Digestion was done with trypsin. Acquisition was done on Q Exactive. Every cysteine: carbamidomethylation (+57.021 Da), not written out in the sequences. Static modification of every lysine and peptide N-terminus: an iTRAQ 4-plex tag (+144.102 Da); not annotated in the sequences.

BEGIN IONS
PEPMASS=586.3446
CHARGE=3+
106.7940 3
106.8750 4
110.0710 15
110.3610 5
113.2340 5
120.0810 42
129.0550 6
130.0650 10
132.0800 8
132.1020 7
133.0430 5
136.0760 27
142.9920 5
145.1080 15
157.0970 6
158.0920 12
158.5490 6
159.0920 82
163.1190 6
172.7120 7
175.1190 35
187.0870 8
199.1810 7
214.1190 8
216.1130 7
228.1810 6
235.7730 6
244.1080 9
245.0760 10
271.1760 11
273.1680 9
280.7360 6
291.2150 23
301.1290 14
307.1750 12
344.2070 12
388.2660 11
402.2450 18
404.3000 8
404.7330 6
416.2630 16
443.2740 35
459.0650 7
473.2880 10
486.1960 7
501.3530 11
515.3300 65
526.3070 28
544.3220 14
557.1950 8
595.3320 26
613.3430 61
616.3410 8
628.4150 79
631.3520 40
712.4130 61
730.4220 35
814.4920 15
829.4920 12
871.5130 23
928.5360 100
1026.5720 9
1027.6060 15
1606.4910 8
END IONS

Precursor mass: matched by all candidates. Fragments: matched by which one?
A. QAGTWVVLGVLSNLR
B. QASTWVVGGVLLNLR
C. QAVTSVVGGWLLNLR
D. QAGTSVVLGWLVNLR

C, which is QAVTSVVGGWLLNLR.

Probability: 99%
Annotated peaks: 145.1080 -> cleaved tag | 157.0970 -> int VG | 158.0920 -> y1-NH3 | 159.0920 -> imm(W) | 175.1190 -> y1 | 214.1190 -> int VGG | 216.1130 -> int GW-CO | 244.1080 -> int GW | 271.1760 -> y2-NH3 | 273.1680 -> b1 | 301.1290 -> int GGW | 344.2070 -> b2 | 402.2450 -> y3 | 443.2740 -> b3 | 515.3300 -> y4 | 526.3070 -> b4-H2O | 544.3220 -> b4 | 613.3430 -> b5-H2O | 628.4150 -> y5 | 631.3520 -> b5 | 712.4130 -> b6-H2O | 730.4220 -> b6 | 814.4920 -> y6 | 829.4920 -> b7 | 871.5130 -> y7 | 928.5360 -> y8 | 1027.6060 -> y9